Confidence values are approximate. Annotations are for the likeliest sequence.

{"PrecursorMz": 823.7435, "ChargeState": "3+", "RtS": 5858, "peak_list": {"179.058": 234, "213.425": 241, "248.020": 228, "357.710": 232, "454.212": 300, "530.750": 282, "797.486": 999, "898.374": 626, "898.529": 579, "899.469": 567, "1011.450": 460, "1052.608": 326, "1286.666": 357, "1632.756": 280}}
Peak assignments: y3 +C(+57.02)FK at 454.212 | y7 at 898.374 | y8 +I at 1011.450 | b7 at 797.486 | b8 +T at 898.529 | b10 +PG at 1052.608
Potential peptides:
#1 LRLTVVDTPGYGDAINSQDC(+57.02)FK (prob. 0.90)
Monoisotopic mass: 2468.2006 Da | Matched intensity: 58% | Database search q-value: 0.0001 | Protein's organism: Sparus aurata | Order taken from the database: L1-D7, P9-G10, Y11-A14, N16-D19, C20-K22

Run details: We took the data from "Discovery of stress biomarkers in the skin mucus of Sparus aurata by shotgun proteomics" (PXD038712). Source organism: Sparus aurata. Sample details: material: skin mucus; treatment: hypoxia. For digestion, trypsin was used. The instrument in this experiment was Q Exactive.